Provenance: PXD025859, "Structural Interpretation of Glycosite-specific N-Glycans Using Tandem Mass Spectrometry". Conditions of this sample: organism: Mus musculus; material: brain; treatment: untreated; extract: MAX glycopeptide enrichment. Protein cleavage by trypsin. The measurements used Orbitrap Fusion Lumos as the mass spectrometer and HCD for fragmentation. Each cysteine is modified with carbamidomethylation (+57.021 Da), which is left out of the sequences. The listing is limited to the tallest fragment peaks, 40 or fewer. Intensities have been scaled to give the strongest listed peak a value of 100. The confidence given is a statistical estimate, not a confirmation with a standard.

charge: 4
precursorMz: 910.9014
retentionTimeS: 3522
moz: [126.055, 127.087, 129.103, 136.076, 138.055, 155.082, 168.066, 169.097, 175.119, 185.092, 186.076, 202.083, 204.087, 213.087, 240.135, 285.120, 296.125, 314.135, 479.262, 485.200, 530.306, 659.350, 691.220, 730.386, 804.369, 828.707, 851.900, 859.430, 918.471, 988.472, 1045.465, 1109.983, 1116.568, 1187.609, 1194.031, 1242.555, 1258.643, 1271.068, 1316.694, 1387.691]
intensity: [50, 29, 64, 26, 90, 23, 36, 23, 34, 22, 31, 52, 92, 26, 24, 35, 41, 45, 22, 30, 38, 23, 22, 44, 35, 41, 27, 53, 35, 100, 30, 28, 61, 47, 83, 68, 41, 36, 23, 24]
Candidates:
#1 NSTPSEPDSGQGPPAEEEEGEEEAAKEEAEAQGVR (0.99)
Molecular formula: C146H226N42O67
Calculated mass: 3639.5568 Da
Share of listed intensity explained: 67%
Bonds covered: 17 of 34
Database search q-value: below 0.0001
Precursor neutral mass: 3639.576 Da
Matched peaks: internal GP-CO 127.087, internal GP 155.082, internal PA 169.097, y1 175.119, internal PS 185.092, b2 202.083, internal PD 213.087, b3-H2O 285.120, internal PSE-H2O 296.125, internal PSE 314.135, internal PDSGQ 485.200, y5 530.306, y6 659.350, y7 730.386, y23+++ 828.707, y16++ 851.900, y8 859.430, y9 988.472, y19++ 1045.465, y20++ 1109.983, y10 1116.568, y11 1187.609, y22++ 1194.031, y23++ 1242.555, y12 1258.643, y24++ 1271.068, y13 1387.691